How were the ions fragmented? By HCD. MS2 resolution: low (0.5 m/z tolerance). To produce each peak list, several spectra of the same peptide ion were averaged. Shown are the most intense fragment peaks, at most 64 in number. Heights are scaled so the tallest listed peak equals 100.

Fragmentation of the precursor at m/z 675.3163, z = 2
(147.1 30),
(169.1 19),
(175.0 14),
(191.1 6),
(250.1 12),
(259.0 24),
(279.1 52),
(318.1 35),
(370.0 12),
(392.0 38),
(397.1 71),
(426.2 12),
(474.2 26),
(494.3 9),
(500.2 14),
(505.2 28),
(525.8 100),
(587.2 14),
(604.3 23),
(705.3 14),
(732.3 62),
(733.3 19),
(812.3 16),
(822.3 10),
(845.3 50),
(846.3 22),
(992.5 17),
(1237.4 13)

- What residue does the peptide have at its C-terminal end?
  Lysine, i.e. K.

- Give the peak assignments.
  147.1 y1, 318.1 y3, 474.2 y5, 505.2 b4, 732.3 y7, 733.3 y7 isotope, 845.3 y8, 846.3 y8 isotope, 992.5 y9

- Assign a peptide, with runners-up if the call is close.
  IDEM(+15.99)LEEGVGNK
Confidence in the match: 0.99

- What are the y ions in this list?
  y1, y3, y5, y7, y8 and y9.

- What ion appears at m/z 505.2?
  For m/z 505.2, the assignment is b4: the first 4 residues (IDEM), charge 1+.

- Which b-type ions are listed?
  b4.

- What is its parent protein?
  GTPase ERA1, chloroplastic (ERA1, K7UTH7), residues 215 to 226.